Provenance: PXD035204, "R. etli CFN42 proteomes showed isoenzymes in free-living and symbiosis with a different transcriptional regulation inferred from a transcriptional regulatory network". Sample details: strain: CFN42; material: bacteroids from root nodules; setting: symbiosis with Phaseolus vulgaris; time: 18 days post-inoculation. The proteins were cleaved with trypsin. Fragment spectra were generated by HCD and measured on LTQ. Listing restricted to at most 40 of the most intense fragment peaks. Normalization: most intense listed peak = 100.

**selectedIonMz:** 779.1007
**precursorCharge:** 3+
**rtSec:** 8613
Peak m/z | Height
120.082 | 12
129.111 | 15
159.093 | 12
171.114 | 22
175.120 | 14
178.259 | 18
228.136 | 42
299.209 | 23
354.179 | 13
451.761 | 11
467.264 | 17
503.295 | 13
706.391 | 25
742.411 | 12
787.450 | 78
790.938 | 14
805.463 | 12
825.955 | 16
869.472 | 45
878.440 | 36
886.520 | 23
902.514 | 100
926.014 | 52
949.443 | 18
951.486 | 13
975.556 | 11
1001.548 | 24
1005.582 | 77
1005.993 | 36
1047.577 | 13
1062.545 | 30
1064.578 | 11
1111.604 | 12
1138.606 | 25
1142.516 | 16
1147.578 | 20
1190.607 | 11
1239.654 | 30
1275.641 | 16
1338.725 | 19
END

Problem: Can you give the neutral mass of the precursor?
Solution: The calculation (m/z − 1.00728) × 3 returns 2334.280 Da.

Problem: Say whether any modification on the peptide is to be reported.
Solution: No, none.

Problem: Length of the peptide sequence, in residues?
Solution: 24 residues long.

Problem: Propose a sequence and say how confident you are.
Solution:
- IGAGSVISAGAIVTHDVPPGVVYR, probability 99%

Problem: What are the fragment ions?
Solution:
787.450 → y7
926.014 → y18(2+)
869.472 → y17(2+)
1239.654 → y11
1138.606 → y10
1001.548 → y9
886.520 → y8
171.114 → b2
1338.725 → y12
467.264 → b6-H2O
825.955 → y16(2+)
175.120 → y1
1047.577 → y21(2+)
1111.604 → y23(2+)
975.556 → y19(2+)

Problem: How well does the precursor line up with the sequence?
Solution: Calculated m/z: 779.0971; error: +4.6 ppm.

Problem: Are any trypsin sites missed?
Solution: Zero missed sites.

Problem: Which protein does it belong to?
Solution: Probable acetyltransferase protein (RHE_CH00750, Q2KC72), residues 169 to 192.